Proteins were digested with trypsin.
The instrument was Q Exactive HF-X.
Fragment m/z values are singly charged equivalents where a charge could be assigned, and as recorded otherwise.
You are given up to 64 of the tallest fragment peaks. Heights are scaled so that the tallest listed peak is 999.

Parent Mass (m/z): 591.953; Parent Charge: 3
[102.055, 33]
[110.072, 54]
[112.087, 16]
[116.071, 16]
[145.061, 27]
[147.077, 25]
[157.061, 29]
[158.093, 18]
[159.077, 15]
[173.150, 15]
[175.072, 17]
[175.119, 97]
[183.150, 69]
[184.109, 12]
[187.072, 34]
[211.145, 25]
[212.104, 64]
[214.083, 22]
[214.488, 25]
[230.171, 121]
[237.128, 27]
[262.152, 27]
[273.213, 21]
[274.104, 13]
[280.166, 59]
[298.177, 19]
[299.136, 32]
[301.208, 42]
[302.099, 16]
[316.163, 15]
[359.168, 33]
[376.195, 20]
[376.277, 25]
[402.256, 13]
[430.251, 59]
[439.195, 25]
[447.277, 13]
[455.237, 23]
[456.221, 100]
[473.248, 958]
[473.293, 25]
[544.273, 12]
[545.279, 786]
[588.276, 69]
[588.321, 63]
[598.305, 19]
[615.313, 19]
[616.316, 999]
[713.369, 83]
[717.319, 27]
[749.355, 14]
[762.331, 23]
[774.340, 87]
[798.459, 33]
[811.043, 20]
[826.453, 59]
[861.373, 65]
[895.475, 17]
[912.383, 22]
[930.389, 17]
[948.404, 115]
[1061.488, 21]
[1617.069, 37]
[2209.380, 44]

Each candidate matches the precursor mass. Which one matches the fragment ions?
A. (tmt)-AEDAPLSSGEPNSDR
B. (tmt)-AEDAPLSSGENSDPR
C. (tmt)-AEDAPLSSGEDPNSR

(tmt)-AEDAPLSSGEDPNSR, choice C.

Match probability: 0.99
Assigned peaks: 175.119: y1 +R, 262.152: y2 +S, 376.195: y3 +N, 473.248: y4 +P, 237.128: y4++, 588.276: y5 +D, 717.319: y6 +E, 774.340: y7 +G, 861.373: y8 +S, 948.404: y9 +S, 1061.488: y10 +L, 301.208: b1 +(tmt)-A, 430.251: b2 +E, 545.279: b3 +D, 616.316: b4 +A, 713.369: b5 +P, 826.453: b6 +L, 158.093: y1-NH3, 455.237: y4-H2O, 456.221: y4-NH3, 930.389: y9-H2O, 598.305: b4-H2O, 895.475: b7-H2O, 273.213: a1, 402.256: a2, 588.321: a4, 798.459: a6, 145.061: internal SG, 147.077: internal SS-CO, 157.061: internal SS-H2O, 159.077: internal DA-CO, 175.072: internal SS, 183.150: internal PL-CO, 184.109: internal PN-CO, 187.072: internal DA, 211.145: internal PL, 212.104: internal PN, 274.104: internal SGE, 280.166: internal PLS-H2O, 298.177: internal PLS, 299.136: internal PNS, 302.099: internal GED, 102.055: Imm-E, 112.087: Imm-R-NH3, 230.171: intact tag